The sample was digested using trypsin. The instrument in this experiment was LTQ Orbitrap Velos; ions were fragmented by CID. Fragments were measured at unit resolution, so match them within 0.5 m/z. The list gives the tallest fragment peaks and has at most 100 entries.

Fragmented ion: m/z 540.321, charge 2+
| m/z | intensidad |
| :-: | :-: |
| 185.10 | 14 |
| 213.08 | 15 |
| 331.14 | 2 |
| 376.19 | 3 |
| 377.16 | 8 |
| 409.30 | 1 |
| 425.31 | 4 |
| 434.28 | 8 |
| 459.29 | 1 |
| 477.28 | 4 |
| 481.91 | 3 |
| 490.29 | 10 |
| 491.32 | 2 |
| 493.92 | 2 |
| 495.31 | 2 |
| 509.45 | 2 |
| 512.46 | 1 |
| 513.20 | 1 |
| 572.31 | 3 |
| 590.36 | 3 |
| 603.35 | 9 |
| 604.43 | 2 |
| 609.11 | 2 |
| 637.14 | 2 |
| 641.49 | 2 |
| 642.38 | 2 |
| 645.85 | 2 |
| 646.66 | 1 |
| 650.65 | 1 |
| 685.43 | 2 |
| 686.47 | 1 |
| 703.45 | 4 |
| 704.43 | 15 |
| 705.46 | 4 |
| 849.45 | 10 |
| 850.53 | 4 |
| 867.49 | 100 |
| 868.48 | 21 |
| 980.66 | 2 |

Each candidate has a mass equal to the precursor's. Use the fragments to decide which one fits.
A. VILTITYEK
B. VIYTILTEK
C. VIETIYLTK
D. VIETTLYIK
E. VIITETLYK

VIYTILTEK, labeled B. Ion matches (b and y): 6 for A, 12 for B, 6 for C, 6 for D and 5 for E.

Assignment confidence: 99%
Peak annotations: a2 185.10; b2 213.08; b3 376.19; y3 377.16; y7-H2O^2+ 425.31; y7^2+ 434.28; b4-H2O 459.29; b4 477.28; y8-H2O^2+ 481.91; y4 490.29; y4 isotope 491.32; b5-H2O 572.31; b5 590.36; y5 603.35; y5 isotope 604.43; b6-H2O 685.43; b6 703.45; y6 704.43; y6 isotope 705.46; y7-H2O 849.45; y7 867.49; y7 isotope 868.48; y8 980.66